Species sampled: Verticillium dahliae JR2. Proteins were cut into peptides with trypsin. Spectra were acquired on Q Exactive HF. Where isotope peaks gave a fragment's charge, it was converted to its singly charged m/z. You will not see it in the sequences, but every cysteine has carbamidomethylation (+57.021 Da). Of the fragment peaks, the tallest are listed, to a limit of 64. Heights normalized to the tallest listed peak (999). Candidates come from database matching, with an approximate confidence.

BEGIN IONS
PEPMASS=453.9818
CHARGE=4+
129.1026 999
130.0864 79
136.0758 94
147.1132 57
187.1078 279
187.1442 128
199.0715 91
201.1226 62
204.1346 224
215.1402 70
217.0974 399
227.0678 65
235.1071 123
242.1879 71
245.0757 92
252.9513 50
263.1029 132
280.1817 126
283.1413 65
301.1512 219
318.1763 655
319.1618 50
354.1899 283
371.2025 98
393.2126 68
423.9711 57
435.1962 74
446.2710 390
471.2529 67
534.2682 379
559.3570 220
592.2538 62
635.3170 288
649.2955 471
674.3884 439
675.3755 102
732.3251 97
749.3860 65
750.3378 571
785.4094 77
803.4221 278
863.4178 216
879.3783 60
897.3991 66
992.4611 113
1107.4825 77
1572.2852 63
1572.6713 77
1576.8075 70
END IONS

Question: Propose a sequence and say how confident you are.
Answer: FDVRYDTLEDLKNGK (secure)

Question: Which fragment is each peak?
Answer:
  129.1026 y1-18
  130.0864 y1-17
  136.0758 imm(Y)
  147.1132 y1
  187.1078 y2-17
  204.1346 y2
  235.1071 a2
  263.1029 b2
  280.1817 y5^2+
  301.1512 y3-17
  318.1763 y3
  371.2025 int. DVR
  393.2126 y7-18^2+
  435.1962 int. RYD
  446.2710 y4
  471.2529 int. DLKN
  534.2682 int. DVRY
  559.3570 y5
  674.3884 y6
  785.4094 y7-18
  803.4221 y7
  897.3991 b7